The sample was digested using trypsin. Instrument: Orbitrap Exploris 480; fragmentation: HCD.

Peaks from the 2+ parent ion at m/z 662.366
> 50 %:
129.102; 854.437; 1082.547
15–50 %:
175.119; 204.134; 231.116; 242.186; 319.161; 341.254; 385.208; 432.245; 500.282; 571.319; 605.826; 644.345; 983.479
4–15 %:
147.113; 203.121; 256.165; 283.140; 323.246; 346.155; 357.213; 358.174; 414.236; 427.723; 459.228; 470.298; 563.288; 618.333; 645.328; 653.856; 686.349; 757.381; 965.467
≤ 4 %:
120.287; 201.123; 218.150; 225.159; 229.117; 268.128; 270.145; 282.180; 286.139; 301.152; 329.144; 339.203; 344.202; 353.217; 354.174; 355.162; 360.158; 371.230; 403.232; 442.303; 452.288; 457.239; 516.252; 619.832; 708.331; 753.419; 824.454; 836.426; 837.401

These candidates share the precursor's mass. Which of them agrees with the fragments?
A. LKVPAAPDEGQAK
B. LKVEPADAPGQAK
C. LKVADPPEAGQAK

B fits best. Matched b and y ion counts: 8 for A, 17 for B and 8 for C.

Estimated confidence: secure
Peak assignments: 147.113 y1 | 218.150 y2 | 403.232 y4 | 500.282 y5 | 571.319 y6 | 686.349 y7 | 757.381 y8 | 854.437 y9 | 427.723 y9++ | 983.479 y10 | 1082.547 y11 | 605.826 y12++ | 242.186 b2 | 341.254 b3 | 470.298 b4 | 753.419 b7 | 824.454 b8 | 129.102 y1-H2O | 201.123 y2-NH3 | 836.426 y9-H2O | 965.467 y10-H2O | 225.159 b2-NH3 | 323.246 b3-H2O | 452.288 b4-H2O | 442.303 a4 | 653.856 parent-NH3++ | 229.117 int VE | 283.140 int PGQ | 339.203 int KVE-H2O | 354.174 int APGQ | 355.162 int PADA | 357.213 int KVE